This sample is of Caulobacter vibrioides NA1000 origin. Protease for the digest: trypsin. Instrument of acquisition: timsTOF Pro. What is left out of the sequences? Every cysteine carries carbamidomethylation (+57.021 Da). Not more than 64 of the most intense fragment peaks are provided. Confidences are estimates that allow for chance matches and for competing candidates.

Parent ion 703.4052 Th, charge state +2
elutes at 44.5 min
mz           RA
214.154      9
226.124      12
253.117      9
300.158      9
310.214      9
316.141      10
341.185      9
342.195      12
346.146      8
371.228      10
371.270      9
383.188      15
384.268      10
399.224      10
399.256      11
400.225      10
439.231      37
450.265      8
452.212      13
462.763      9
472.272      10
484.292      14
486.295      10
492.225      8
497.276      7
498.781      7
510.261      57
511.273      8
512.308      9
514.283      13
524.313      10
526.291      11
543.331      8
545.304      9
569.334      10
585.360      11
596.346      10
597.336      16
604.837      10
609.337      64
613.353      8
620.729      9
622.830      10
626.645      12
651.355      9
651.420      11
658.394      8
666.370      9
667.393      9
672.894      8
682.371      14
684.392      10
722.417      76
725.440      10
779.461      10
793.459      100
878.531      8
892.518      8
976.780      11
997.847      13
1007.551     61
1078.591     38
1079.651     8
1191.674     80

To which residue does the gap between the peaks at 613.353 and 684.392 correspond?
Here the gap is 71.039, a match for alanine (A) with its residue mass of 71.037.

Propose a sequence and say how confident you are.
LTLADVALVAYTR, 99%

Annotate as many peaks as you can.
310.214 = b(3)-H2O | 399.224 = internal LADV | 399.256 = b(4) | 439.231 = y(3) | 486.295 = a(5) | 510.261 = y(4) | 514.283 = b(5) | 585.360 = a(6) | 596.346 = y(11)^2 | 609.337 = y(5) | 613.353 = b(6) | 666.370 = b(7)-H2O | 684.392 = b(7) | 722.417 = y(6) | 779.461 = b(8)-H2O | 793.459 = y(7) | 878.531 = b(9)-H2O | 892.518 = y(8) | 1007.551 = y(9) | 1078.591 = y(10) | 1191.674 = y(11)